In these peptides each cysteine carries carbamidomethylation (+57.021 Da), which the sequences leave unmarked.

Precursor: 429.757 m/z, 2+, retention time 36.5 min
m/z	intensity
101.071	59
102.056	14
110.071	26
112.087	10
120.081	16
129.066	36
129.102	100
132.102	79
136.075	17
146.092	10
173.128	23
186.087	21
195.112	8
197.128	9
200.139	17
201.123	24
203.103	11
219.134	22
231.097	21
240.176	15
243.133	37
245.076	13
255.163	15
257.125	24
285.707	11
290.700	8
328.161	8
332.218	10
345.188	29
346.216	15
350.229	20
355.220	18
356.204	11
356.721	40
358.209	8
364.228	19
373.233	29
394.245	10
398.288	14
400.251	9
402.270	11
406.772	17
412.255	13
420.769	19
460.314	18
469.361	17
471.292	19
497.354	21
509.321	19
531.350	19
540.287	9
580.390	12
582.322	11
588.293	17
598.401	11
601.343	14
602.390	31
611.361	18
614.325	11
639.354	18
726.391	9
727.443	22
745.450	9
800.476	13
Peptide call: AGQAAKSLL [0.99]
Modified residues: none
Calculated mass: 857.4971 Da
Matched intensity: 27%
Cleavages seen: 7 of 8
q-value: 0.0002
Observed mass: 857.499 Da
Order not shown by the fragments: A1-G2
Ions assigned: 101.071 -> a2, 129.066 -> b2, 132.102 -> y1, 257.125 -> b3, 328.161 -> b4, 332.218 -> y3, 356.721 -> y7-H2O++, 358.209 -> internal AAKS, 460.314 -> y4, 531.350 -> y5, 602.390 -> y6, 614.325 -> b7

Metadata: Sample from Homo sapiens. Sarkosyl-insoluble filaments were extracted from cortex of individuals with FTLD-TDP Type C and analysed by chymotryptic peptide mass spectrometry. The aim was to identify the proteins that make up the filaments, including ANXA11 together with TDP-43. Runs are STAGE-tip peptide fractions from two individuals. Conditions of this sample: material: prefrontal cortex, sarkosyl-insoluble filament extract; clinical group: FTLD-TDP type C; extract: sarkosyl-insoluble, chymotrypsin digest; fraction: 2. The peptides come from proteins digested with chymotrypsin. The fragmentation method was HCD, and the measurements were made on Q Exactive Plus.